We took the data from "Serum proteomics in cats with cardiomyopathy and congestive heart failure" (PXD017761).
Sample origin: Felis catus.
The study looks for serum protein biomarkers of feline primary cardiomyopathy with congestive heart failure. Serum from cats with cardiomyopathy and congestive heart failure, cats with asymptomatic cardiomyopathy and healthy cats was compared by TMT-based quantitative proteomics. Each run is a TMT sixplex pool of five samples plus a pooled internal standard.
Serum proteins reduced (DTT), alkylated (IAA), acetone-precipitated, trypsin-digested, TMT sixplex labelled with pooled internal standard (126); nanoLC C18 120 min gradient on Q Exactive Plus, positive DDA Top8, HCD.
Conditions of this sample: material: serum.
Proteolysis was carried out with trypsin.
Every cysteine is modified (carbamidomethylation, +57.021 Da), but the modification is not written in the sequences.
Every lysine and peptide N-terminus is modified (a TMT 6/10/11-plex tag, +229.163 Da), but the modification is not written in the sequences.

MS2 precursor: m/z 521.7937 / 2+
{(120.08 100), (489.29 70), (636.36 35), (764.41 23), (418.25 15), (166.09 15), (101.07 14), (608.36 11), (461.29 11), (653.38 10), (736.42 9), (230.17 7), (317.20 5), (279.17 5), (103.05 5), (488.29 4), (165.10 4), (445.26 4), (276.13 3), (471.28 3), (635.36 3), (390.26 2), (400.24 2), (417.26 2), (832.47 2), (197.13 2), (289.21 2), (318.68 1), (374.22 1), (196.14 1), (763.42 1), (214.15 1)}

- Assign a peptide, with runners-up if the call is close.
  STAFQLF
Match probability: 99%
Other contenders: none found

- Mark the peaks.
  120.08 [F immonium] | 489.29 [b(3)] | 636.36 [b(4)] | 764.41 [b(5)] | 418.25 [b(2)] | 166.09 [y(1)] | 101.07 [Q immonium] | 608.36 [a(4)] | 461.29 [a(3)] | 736.42 [a(5)] | 230.17 [cleaved tag] | 317.20 [b(1)] | 279.17 [y(2)] | 276.13 [int FQ] | 471.28 [b(3)-H2O] | 390.26 [a(2)] | 400.24 [b(2)-H2O] | 289.21 [a(1)]

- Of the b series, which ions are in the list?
  b1, b2, b3, b4 and b5.

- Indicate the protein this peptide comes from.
  Serotransferrin (TF, A0ABI7XZV6), residues 303 to 309.